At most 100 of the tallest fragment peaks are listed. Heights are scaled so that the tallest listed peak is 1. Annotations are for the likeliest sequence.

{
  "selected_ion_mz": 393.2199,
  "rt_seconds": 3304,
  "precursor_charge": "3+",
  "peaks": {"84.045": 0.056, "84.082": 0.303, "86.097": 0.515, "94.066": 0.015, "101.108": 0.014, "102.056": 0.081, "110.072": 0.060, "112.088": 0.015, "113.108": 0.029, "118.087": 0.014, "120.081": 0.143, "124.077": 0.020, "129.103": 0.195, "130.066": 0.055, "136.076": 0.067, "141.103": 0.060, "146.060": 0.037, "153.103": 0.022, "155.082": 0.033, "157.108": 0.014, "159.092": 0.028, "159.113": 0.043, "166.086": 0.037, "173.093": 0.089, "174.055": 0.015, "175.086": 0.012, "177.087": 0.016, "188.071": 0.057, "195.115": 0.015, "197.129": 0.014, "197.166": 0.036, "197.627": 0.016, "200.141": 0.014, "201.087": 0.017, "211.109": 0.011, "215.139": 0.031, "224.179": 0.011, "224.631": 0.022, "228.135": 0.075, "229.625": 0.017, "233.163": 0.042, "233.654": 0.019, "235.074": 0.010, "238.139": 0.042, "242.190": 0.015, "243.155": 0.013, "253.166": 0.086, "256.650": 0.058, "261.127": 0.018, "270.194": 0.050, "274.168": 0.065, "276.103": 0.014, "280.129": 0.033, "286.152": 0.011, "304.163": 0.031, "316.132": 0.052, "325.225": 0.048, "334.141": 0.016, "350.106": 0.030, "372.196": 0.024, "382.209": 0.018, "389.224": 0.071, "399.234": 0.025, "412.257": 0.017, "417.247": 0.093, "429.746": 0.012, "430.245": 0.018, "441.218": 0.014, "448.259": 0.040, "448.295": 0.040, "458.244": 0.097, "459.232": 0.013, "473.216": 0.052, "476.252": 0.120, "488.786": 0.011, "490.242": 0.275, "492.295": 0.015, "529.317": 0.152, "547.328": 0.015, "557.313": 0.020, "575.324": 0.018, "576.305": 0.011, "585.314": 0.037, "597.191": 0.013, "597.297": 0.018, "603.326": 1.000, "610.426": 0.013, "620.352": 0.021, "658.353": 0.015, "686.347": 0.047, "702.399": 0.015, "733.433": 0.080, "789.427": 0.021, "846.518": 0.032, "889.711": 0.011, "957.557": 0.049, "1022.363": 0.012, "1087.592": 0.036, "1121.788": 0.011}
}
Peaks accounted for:
- 334.141: y2
- 490.242: y3
- 603.326: y4
- 702.399: y5
- 789.427: y6
- 242.190: b2
- 389.224: b3
- 195.115: b3^2
- 476.252: b4
- 575.324: b5
- 316.132: y2-H2O
- 473.216: y3-NH3
- 585.314: y4-H2O
- 224.179: b2-H2O
- 325.225: b3-CH4SO
- 372.196: b3-NH3
- 412.257: b4-CH4SO
- 458.244: b4-H2O
- 459.232: b4-NH3
- 229.625: b4-H2O^2
- 557.313: b5-H2O
- 101.108: a1
- 448.259: a4
- 547.328: a5
- 235.074: internal-M[+15.9949]S
- 261.127: internal-IM[+15.9949]
- 270.194: internal-IR
- 286.152: internal-RE
- 399.234: internal-IRE
- 84.045: imm E-H2O
- 84.082: imm K-NH3
- 86.097: imm L/I
- 102.056: imm E
- 112.088: imm R-NH3
- 159.092: imm W
Likeliest peptide: KIM[+15.9949]SVIREW
Confidence in the match: confident
Modified residues: oxidation on M3; Chemical formula: C53H88N14O14S; Error: +4.5 ppm; Intensity explained: 56%; Bonds covered: 6 of 8; Protein match: Sarcoplasmic/endoplasmic reticulum calcium ATPase 2 (ATP2A2, P16615); Order not shown by the fragments: K1-I2, E8-W9

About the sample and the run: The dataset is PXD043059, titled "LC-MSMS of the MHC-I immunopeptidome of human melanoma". The sample was sourced from Homo sapiens. The sample: extract: MHC class I immunoprecipitated peptides. Keep in mind that nobody digested this sample with a protease before measuring it. Spectra were acquired on orbitrap.